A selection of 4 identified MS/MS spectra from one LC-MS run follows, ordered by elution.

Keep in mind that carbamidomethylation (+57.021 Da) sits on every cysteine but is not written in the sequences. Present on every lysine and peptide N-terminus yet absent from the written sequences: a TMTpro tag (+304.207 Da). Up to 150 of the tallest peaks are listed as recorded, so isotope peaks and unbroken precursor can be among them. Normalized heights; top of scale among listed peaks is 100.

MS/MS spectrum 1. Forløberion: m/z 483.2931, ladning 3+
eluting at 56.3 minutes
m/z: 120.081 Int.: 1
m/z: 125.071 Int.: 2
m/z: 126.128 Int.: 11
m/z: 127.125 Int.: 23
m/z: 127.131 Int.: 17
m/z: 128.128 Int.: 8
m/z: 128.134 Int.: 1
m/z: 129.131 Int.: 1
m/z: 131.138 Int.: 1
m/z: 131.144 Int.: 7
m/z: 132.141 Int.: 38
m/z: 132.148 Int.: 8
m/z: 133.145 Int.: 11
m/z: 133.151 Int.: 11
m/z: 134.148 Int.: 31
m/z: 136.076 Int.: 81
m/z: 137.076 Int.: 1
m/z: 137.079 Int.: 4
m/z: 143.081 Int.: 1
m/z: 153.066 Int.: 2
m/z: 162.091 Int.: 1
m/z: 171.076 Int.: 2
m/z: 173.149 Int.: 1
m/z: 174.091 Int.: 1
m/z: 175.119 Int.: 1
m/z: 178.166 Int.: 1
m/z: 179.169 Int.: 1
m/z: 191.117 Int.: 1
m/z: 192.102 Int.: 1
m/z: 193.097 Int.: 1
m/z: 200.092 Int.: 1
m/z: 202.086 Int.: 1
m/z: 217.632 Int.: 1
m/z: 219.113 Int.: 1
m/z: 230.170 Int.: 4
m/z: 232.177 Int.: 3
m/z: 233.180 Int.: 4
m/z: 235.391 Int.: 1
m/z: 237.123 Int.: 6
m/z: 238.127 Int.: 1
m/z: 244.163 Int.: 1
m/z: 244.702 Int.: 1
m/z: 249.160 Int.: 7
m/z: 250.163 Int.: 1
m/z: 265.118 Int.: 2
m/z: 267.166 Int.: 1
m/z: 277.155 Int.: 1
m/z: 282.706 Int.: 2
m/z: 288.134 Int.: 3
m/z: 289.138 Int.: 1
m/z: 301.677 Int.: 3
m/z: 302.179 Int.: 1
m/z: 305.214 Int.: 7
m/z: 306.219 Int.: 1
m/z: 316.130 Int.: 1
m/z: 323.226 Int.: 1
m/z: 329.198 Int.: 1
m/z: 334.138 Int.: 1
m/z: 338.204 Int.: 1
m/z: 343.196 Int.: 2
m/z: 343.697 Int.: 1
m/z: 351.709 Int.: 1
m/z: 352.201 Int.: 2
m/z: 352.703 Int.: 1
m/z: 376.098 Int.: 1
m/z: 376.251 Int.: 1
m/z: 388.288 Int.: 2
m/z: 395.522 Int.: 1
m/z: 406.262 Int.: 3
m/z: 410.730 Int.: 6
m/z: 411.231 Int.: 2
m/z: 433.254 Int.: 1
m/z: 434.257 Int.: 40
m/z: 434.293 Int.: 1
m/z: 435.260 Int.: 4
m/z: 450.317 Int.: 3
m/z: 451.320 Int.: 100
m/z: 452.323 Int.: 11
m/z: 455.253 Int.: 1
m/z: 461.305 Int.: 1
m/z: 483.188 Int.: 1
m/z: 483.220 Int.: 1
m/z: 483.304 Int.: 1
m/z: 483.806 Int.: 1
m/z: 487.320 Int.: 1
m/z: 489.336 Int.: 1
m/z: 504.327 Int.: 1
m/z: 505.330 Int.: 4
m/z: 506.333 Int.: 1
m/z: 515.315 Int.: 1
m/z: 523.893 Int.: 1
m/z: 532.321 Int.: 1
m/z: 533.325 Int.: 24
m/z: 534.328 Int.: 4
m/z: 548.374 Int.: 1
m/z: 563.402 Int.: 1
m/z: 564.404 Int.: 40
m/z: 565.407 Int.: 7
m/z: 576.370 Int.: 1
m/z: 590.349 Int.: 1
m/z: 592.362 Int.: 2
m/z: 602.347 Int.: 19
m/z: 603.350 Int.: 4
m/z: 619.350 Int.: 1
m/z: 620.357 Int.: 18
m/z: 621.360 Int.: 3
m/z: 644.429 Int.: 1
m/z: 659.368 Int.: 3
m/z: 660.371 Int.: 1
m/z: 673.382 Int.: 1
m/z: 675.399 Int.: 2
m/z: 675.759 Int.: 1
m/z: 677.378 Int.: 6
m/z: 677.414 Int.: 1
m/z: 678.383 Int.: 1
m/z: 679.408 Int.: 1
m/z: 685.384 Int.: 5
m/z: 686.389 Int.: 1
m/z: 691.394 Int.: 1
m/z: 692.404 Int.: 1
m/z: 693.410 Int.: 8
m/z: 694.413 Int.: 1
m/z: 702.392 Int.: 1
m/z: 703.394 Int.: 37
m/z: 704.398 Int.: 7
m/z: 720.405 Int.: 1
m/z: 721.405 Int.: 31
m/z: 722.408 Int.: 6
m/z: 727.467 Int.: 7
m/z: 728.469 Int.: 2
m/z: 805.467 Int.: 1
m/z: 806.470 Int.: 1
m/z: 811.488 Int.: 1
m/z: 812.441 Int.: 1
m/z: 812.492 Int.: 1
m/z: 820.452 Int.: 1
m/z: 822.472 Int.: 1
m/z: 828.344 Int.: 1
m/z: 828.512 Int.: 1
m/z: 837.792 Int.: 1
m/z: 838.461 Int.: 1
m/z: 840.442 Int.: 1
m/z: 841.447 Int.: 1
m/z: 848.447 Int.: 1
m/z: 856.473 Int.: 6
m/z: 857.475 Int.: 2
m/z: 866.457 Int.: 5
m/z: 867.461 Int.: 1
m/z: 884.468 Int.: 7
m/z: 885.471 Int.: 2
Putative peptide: EVSTYIK (confidence 99%)
Mass error: -0.3 ppm
Fragment matches: 451.320 y1, 136.076 imm. Y, 564.404 y2, 434.257 b1, 132.141 reporter, 703.394 b4-H2O, 721.405 b4, 134.148 reporter, 533.325 b2, 127.125 reporter, 602.347 b3-H2O, 620.357 b3, 127.131 reporter, 133.145 reporter, 133.151 reporter, 452.323 y1 M+1, 126.128 reporter, 693.410 a4, 132.148 reporter, 128.128 reporter, 704.398 b4-H2O M+1, 884.468 b5, 565.407 y2 M+1, 131.144 reporter, 727.467 y3, 305.214 whole tag, 249.160 int. YI-CO, 722.408 b4 M+1, 237.123 int. TY-CO, 856.473 a5, 866.457 b5-H2O, 505.330 a2, 137.079 imm. Y M+1, 435.260 b1 M+1, 603.350 b3-H2O M+1, 534.328 b2 M+1, 621.360 b3 M+1, 406.262 a1, 885.471 b5 M+1, 282.706 y2^2+, 592.362 a3, 857.475 a5 M+1, 265.118 int. TY, 728.469 y3 M+1, 867.461 b5-H2O M+1, 434.293 y1-NH3, 694.413 a4 M+1, 128.134 reporter, 811.488 y4-NH3, 131.138 reporter, 828.512 y4, 238.127 int. TY-CO M+1, 250.163 int. YI-CO M+1, 812.492 y4-NH3 M+1, 277.155 int. YI, 515.315 b2-H2O, 129.131 reporter, 506.333 a2 M+1, 306.219 whole tag M+1

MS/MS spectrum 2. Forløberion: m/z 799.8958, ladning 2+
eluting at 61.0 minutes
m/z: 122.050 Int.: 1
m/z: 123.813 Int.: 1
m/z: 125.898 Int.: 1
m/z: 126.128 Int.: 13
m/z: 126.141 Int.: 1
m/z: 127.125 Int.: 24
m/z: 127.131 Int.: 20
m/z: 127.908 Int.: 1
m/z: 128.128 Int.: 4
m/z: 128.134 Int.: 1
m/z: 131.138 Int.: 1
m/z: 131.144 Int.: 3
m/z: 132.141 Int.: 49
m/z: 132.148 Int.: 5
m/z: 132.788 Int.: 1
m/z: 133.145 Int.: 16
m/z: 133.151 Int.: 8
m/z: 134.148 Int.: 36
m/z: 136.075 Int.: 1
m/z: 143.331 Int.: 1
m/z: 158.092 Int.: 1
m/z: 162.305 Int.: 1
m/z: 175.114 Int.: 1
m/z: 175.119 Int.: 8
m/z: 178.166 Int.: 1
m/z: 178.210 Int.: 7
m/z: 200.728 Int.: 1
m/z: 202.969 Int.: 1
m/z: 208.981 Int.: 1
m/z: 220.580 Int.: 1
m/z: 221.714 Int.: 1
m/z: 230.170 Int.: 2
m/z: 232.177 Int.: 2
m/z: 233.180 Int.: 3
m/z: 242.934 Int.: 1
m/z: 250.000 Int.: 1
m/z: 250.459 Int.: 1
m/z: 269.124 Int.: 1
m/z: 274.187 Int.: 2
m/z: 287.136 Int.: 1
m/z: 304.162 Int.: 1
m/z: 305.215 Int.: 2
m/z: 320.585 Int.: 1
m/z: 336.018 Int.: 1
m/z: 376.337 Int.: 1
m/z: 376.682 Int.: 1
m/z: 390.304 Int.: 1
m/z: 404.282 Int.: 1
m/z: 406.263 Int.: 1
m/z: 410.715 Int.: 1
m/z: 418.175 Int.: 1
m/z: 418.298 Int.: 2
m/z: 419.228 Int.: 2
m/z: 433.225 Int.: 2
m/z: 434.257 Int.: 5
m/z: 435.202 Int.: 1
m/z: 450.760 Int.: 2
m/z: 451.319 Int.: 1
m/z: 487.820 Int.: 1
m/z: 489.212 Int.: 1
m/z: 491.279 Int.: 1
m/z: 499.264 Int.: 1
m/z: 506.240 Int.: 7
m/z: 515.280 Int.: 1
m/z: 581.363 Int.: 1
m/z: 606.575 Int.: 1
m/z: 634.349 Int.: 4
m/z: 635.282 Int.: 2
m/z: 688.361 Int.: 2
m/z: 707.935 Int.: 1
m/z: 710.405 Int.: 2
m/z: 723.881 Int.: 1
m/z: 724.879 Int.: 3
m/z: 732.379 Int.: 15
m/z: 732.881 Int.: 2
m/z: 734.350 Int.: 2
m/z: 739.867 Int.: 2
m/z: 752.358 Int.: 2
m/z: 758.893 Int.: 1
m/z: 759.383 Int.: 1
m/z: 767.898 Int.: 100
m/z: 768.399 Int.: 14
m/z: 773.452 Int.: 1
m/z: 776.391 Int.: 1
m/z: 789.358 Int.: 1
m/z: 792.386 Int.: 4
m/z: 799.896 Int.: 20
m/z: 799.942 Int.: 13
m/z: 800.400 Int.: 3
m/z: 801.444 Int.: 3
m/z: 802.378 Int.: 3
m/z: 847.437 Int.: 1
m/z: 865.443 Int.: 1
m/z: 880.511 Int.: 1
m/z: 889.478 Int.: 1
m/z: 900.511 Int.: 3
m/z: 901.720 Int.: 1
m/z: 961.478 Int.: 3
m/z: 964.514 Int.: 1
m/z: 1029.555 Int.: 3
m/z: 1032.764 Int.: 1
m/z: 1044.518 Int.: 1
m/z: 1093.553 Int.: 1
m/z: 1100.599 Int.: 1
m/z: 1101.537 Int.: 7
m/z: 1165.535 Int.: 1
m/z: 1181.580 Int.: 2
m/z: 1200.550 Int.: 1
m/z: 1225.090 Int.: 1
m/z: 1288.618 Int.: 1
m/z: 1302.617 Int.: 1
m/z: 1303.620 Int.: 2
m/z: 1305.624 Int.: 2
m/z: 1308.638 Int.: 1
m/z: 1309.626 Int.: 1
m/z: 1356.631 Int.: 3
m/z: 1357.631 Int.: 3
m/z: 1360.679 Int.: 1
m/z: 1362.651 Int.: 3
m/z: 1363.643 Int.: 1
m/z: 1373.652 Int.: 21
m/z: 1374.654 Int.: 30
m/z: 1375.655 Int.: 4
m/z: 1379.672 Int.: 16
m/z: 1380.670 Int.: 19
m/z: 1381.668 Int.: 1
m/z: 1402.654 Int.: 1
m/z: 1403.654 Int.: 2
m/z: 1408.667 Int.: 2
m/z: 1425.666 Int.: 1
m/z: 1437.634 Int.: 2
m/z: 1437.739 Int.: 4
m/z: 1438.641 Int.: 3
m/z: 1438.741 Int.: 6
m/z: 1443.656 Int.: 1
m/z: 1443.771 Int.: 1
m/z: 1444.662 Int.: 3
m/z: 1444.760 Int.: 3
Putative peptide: EGM[Oxidation]NIVEAMER (confidence 90%)
Mass error: +0.4 ppm
Fragment matches: 767.898 parent-CH4SO^2+, 132.141 reporter, 134.148 reporter, 127.125 reporter, 127.131 reporter, 799.896 parent^2+, 133.145 reporter, 768.399 parent-CH4SO^2+ M+1, 126.128 reporter, 133.151 reporter, 175.119 y1, 506.240 y4, 1101.537 y10-CH4SO, 434.257 b1, 132.148 reporter, 128.128 reporter, 1029.555 b7-CH4SO, 801.444 b5-CH4SO, 800.400 parent^2+ M+1, 131.144 reporter, 961.478 y8, 900.511 b6-CH4SO, 688.361 b4-CH4SO, 305.215 whole tag, 752.358 b4, 635.282 y5, 734.350 y6, 1360.679 b10-CH4SO, 406.263 a1, 1100.599 b8-CH4SO, 131.138 reporter, 865.443 b5, 418.175 y3-NH3, 1093.553 b7, 287.136 y2-NH3, 847.437 y7, 1165.535 y10, 1044.518 y9-CH4SO, 435.202 y3, 964.514 b6, 158.092 y1-NH3, 491.279 b2, 304.162 y2, 489.212 y4-NH3, 128.134 reporter

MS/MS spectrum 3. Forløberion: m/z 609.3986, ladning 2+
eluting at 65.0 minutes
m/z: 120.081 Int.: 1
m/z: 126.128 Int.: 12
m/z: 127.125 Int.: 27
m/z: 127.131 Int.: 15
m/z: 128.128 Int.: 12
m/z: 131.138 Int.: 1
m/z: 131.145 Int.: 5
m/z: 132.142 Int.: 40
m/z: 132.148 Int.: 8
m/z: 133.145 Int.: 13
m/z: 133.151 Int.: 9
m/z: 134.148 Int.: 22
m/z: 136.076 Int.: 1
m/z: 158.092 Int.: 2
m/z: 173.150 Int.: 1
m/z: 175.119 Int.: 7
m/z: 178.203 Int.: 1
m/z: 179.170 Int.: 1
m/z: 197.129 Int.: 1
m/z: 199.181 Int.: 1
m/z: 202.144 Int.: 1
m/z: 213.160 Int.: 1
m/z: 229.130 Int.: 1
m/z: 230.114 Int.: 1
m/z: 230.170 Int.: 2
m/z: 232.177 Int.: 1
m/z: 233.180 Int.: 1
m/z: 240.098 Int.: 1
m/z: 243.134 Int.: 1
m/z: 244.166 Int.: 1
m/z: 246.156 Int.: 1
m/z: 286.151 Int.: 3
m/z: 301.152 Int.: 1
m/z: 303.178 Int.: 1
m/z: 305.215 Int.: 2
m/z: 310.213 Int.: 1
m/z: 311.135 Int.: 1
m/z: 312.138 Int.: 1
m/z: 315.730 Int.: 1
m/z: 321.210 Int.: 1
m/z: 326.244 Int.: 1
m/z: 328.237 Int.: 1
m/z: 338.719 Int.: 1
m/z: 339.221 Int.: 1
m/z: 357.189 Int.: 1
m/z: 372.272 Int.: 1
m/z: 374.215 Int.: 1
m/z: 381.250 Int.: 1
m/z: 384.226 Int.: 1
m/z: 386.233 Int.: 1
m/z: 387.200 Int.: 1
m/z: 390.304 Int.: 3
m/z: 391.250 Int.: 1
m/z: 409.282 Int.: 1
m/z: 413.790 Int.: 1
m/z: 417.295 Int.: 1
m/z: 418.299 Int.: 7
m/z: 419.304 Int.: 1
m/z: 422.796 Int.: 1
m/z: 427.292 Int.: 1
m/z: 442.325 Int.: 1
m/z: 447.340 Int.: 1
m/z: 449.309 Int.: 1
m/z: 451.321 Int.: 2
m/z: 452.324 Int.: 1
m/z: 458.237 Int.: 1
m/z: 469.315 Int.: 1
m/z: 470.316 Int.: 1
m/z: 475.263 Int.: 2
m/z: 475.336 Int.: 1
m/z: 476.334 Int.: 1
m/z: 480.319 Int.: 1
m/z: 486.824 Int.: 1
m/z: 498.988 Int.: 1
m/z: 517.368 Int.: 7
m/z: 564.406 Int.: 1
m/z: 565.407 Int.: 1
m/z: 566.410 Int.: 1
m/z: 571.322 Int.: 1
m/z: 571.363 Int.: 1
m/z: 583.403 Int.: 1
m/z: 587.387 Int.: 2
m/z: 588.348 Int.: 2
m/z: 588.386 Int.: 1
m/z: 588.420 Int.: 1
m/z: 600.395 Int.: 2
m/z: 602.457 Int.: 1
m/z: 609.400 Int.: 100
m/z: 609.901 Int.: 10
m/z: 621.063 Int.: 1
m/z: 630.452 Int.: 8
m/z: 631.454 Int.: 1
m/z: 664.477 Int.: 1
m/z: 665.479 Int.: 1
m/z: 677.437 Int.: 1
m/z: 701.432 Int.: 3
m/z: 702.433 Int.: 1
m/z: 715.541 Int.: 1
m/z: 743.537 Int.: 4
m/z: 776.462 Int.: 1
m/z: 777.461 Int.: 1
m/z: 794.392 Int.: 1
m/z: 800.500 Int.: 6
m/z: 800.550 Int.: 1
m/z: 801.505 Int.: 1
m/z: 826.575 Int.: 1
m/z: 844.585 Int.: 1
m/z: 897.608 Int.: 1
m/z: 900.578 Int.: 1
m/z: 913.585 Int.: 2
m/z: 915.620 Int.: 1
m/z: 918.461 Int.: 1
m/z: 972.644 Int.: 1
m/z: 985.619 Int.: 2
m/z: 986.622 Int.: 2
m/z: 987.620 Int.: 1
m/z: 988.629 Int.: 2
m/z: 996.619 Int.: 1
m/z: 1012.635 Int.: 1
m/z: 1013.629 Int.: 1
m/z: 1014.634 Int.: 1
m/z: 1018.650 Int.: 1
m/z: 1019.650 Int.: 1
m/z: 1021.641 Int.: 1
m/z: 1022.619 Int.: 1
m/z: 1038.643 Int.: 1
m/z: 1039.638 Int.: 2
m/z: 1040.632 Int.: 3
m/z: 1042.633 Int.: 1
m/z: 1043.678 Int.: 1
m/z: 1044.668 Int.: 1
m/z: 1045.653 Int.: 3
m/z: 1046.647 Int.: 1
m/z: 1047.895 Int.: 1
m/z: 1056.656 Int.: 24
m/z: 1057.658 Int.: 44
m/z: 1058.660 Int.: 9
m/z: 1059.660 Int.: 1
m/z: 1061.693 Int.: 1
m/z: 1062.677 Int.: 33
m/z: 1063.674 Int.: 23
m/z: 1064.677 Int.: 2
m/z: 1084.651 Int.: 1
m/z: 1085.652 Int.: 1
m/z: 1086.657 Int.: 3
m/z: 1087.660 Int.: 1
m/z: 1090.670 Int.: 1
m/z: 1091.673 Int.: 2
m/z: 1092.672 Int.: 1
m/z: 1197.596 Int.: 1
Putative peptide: LVIITAGAR (confidence 99%)
Mass error: -0.1 ppm
Fragment matches: 609.400 parent^2+, 132.142 reporter, 127.125 reporter, 134.148 reporter, 127.131 reporter, 133.145 reporter, 126.128 reporter, 128.128 reporter, 609.901 parent^2+ M+1, 133.151 reporter, 630.452 b3, 132.148 reporter, 517.368 b2, 418.299 b1, 175.119 y1, 800.500 y8, 131.145 reporter, 743.537 b4, 286.151 y3-NH3, 701.432 y7, 390.304 a1, 305.215 whole tag, 600.395 parent-H2O^2+, 475.263 y5, 158.092 y1-NH3, 588.348 y6, 844.585 b5, 458.237 y5-NH3, 972.644 b7, 826.575 b5-H2O, 357.189 y4-NH3, 303.178 y3, 374.215 y4, 131.138 reporter, 229.130 y2-NH3, 230.114 int. TAG, 801.505 y8 M+1, 915.620 b6, 897.608 b6-H2O, 301.152 int. TAGA, 1043.678 b8, 715.541 a4, 571.322 y6-NH3, 602.457 a3, 246.156 y2, 702.433 y7 M+1, 419.304 b1 M+1, 427.292 int. VIIT, 631.454 b3 M+1, 326.244 int. VII

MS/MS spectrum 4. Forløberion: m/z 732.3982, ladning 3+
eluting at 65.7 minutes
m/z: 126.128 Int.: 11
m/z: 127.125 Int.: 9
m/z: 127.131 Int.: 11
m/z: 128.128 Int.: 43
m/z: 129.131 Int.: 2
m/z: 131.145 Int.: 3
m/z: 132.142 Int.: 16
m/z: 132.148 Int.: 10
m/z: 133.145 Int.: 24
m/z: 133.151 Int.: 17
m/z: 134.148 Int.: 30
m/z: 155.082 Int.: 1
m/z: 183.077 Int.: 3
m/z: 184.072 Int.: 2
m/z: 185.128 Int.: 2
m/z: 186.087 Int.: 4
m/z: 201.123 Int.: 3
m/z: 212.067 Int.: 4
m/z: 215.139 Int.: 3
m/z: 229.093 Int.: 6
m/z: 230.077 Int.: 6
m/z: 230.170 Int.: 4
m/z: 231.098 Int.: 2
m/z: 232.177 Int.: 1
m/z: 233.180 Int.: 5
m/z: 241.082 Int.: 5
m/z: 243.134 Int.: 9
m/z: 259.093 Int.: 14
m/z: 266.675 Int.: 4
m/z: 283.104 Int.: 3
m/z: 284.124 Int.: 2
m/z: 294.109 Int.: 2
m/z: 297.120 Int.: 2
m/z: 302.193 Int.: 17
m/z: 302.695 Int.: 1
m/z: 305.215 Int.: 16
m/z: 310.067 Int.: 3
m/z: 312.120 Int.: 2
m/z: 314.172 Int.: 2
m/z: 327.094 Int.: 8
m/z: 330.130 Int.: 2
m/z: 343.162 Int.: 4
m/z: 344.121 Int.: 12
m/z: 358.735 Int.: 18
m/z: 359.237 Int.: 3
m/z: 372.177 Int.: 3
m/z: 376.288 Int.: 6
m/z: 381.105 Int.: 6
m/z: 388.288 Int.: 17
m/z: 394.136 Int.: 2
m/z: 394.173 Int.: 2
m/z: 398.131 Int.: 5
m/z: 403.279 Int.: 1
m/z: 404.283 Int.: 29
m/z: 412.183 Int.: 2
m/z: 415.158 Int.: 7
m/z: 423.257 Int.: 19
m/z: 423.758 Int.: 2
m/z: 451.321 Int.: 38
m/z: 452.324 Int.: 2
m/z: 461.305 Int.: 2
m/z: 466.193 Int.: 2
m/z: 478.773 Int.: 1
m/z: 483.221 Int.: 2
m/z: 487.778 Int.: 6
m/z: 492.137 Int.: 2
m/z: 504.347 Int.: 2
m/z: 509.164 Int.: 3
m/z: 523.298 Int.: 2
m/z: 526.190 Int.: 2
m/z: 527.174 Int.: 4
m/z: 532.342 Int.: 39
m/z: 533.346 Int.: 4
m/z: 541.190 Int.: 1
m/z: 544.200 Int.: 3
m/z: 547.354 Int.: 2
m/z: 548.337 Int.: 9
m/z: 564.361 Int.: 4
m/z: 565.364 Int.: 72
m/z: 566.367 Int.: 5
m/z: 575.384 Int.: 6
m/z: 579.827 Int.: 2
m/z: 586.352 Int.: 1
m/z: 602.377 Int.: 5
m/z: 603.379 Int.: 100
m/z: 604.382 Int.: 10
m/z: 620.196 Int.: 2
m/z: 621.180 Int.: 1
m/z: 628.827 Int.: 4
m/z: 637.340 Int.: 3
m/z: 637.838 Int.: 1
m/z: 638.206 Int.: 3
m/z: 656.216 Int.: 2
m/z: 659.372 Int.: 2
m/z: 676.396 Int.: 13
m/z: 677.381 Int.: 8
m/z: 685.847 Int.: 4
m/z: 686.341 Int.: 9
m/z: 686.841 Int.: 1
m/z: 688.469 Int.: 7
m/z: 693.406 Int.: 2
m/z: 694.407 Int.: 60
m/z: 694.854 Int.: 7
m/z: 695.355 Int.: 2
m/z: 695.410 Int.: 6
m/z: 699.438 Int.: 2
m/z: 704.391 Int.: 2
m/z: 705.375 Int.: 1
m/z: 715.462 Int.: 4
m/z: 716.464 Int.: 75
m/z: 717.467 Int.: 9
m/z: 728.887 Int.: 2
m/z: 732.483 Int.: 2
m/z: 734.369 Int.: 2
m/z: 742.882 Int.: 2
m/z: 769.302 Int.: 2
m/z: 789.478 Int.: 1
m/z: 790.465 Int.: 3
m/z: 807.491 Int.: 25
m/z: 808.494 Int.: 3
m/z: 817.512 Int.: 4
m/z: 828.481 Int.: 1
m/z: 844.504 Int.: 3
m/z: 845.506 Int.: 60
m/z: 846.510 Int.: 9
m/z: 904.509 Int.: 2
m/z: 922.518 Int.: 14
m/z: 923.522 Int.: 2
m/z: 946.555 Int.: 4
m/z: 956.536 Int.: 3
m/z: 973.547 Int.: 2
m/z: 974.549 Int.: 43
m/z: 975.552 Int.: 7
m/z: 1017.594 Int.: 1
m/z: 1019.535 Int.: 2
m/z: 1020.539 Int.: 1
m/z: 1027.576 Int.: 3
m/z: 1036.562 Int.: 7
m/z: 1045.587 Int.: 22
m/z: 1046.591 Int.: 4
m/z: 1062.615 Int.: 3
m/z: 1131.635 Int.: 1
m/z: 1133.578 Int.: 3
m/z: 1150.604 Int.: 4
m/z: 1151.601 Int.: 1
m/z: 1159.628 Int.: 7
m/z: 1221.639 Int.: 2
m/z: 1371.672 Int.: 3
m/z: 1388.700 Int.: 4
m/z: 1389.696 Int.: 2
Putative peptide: VQALEEANNDLENK (confidence 99%)
Mass error: +0.0 ppm
Fragment matches: 603.379 b3, 716.464 b4, 565.364 y2, 845.506 b5, 694.407 y3, 974.549 b6, 128.128 reporter, 532.342 b2, 451.321 y1, 134.148 reporter, 404.283 b1, 807.491 y4, 133.145 reporter, 1045.587 b7, 133.151 reporter, 305.215 whole tag, 132.142 reporter, 922.518 y5, 259.093 int. EE, 676.396 y3-H2O, 344.121 int. NND, 126.128 reporter, 127.131 reporter, 132.148 reporter, 604.382 b3 M+1, 243.134 int. LE, 717.467 b4 M+1, 127.125 reporter, 846.510 b5 M+1, 548.337 y2-NH3, 677.381 y3-NH3, 1036.562 y6, 1159.628 b8, 975.552 b6 M+1, 415.158 int. ANND, 688.469 a4, 695.410 y3 M+1, 229.093 int. NN, 575.384 a3, 376.288 a1, 230.077 int. ND, 566.367 y2 M+1, 241.082 int. EE-H2O, 186.087 int. AN, 946.555 a6, 1046.591 b7 M+1, 1150.604 y7, 1388.700 b10, 533.346 b2 M+1, 817.512 a5, 343.162 int. NDL, 372.177 int. LEE, 1133.578 y7-NH3, 808.494 y4 M+1, 215.139 int. LE-CO, 1027.576 b7-H2O, 131.145 reporter, 790.465 y4-NH3, 1371.672 b10-NH3, 956.536 b6-H2O, 312.120 int. EEA-H2O, 452.324 y1 M+1, 923.522 y5 M+1, 1019.535 y6-NH3, 547.354 y2-H2O, 904.509 y5-H2O, 1389.696 b10 M+1, 504.347 a2, 330.130 int. EEA, 699.438 b4-NH3, 314.172 int. ALE, 231.098 int. EE-CO, 185.128 int. AL, 1221.639 y8, 129.131 reporter, 1017.594 a7, 1131.635 a8, 828.481 b5-NH3, 789.478 y4-H2O, 1020.539 y6-NH3 M+1, 1151.601 y7 M+1, 586.352 b3-NH3

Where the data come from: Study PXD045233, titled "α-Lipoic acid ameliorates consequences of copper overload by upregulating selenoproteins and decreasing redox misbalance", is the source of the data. The sample under study is from Mus musculus. The study tests whether alpha-lipoic acid (LA) mitigates copper overload in mouse 3T3-L1 preadipocytes lacking the copper transporter Atp7a, comparing it with the copper chelator bathocuproinedisulfonate (BCS). Wild type and Atp7a knockout cells were treated with or without LA or BCS for 10 days, and their proteomes were compared by TMT-labelled and DIA proteomics. Sample details: strain: 3T3-L1; material: preadipocytes; method: TMTpro labelling, no fractionation. Digestion enzyme: trypsin. Tandem mass spectra were obtained by HCD.